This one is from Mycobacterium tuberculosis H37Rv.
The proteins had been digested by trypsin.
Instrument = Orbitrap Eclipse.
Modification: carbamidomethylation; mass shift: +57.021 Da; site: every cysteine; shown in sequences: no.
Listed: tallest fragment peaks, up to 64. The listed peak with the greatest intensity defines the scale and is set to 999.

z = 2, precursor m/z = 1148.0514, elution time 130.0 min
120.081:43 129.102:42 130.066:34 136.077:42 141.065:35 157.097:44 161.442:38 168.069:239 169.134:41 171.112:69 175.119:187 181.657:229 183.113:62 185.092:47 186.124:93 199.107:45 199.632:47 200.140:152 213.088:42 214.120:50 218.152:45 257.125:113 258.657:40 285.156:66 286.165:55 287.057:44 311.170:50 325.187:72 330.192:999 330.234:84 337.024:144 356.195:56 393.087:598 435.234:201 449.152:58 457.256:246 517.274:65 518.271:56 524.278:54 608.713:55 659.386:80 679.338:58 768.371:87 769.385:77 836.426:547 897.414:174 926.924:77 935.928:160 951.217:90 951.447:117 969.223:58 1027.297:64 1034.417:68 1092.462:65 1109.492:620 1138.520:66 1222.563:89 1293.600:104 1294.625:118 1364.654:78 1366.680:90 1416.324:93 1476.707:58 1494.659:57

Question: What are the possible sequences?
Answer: VGQALSVM[Oxidation]EAAIPDEFGEPYR
Match confidence: 99%

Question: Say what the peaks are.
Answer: 1109.49 = y9 | 435.23 = y3 | 175.12 = y1 | 897.41 = y7 | 257.13 = int(GQA) | 1293.60 = y11 | 1222.56 = y10 | 768.37 = y6 | 1364.65 = y12 | 285.16 = b3 | 1092.46 = y9-NH3 | 356.20 = b4 | 157.10 = b2 | 120.08 = Imm-F | 129.10 = a2 | 136.08 = Imm-Y

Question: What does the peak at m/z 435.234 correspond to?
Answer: m/z: 435.234 | Ion: y3 | Description: the last 3 residues (PYR), charge 1+

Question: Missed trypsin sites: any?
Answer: No site was missed.